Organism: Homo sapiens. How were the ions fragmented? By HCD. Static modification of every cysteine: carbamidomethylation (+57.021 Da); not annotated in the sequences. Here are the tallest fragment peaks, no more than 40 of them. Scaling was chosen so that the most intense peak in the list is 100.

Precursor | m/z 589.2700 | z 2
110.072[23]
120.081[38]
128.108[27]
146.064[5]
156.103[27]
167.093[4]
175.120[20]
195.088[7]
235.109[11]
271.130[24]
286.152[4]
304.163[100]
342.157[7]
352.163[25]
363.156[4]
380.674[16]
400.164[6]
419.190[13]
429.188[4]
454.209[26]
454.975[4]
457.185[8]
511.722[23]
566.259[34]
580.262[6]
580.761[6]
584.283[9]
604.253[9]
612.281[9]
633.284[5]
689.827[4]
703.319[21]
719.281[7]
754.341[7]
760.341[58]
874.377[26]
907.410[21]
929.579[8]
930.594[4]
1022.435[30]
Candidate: [Acetyl]-LDFGHFDER
Probability correct: 99%
Alternatives: none
Modified residues: acetylation on the N-terminus; Precursor error: +4.6 ppm; Bond coverage: 8 of 8; Protein: Neuronal migration protein doublecortin (DCX, O43602); Organism: Homo sapiens; Precursor neutral mass: 1176.525 Da
Marked peaks: {"imm. H": 110.072, "imm. F": 120.081, "a1": 128.108, "b1": 156.103, "internal GH-CO": 167.093, "y1": 175.120, "internal GH": 195.088, "b2": 271.130, "y2-H2O": 286.152, "y2": 304.163, "internal FGH": 342.157, "y5 2+": 352.163, "y6 2+": 380.674, "internal HFD": 400.164, "y3": 419.190, "y7 2+": 454.209, "internal DFGH": 457.185, "y8 2+": 511.722, "y4": 566.259, "prec-H2O 2+": 580.262, "prec-NH3 2+": 580.761, "a5": 584.283, "b5": 612.281, "y5": 703.319, "y6": 760.341, "b7": 874.377, "y7": 907.410, "y8": 1022.435}